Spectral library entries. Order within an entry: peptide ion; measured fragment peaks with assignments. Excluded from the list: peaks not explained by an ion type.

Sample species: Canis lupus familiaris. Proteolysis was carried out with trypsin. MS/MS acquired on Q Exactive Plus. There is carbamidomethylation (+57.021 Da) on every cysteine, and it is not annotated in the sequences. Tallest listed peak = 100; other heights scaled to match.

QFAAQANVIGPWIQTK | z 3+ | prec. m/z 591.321
127.087 28 int. GP-28
147.113 26 y1
155.081 59 int. GP
159.091 26 imm(W)
186.088 30 int. AN
186.124 15 int. NV-28
200.103 24 int. AQ
214.118 8 int. NV
248.138 11 a2
248.161 26 y2
256.144 25 int. PW-28
271.141 13 int. AAQ
276.135 15 b2
284.139 41 int. PW
314.145 10 int. QAN
330.144 31 b3-17
341.159 59 int. GPW
347.170 18 b3
376.220 45 y3
397.223 15 int. PWI
418.208 35 b4
489.304 45 y4
546.266 34 b5
617.306 24 b6
675.384 31 y5
713.337 32 b7-18
731.349 29 b7
772.436 100 y6
812.405 19 b8-18
813.391 25 b8-17
829.457 100 y7
942.542 40 y8
P(correct): 99%